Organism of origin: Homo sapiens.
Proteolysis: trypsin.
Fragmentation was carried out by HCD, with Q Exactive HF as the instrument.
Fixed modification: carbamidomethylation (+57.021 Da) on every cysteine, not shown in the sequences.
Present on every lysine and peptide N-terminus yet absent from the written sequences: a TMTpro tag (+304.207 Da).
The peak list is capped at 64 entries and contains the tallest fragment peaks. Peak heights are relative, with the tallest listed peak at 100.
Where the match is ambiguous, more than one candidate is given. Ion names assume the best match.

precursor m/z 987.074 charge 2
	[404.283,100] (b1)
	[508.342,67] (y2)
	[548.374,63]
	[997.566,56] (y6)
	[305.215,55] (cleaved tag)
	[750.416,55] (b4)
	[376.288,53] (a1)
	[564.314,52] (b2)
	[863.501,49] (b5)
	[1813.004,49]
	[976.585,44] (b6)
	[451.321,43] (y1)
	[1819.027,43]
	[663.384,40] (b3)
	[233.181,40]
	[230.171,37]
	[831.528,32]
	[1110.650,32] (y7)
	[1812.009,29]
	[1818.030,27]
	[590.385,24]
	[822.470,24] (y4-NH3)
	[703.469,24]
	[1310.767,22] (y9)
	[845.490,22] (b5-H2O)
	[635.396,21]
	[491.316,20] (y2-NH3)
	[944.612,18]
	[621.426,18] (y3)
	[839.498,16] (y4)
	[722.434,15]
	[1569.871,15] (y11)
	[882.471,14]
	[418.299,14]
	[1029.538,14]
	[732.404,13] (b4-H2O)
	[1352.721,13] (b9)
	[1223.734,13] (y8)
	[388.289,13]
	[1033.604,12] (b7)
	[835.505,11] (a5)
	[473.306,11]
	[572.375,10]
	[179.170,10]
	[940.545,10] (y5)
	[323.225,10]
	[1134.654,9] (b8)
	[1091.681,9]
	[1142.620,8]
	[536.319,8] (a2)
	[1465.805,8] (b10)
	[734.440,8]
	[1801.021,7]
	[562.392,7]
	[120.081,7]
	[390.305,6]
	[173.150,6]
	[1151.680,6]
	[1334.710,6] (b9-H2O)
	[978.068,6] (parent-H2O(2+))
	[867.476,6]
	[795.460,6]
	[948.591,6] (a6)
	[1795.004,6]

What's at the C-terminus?
Lysine, K.

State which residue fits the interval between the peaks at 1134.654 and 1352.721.
A gap of 218.067 fits tryptophan (W) with dioxidation, residue mass 218.069.

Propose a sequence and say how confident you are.
VCVSLLGTW[+31.9898]IGK (confidence 90%)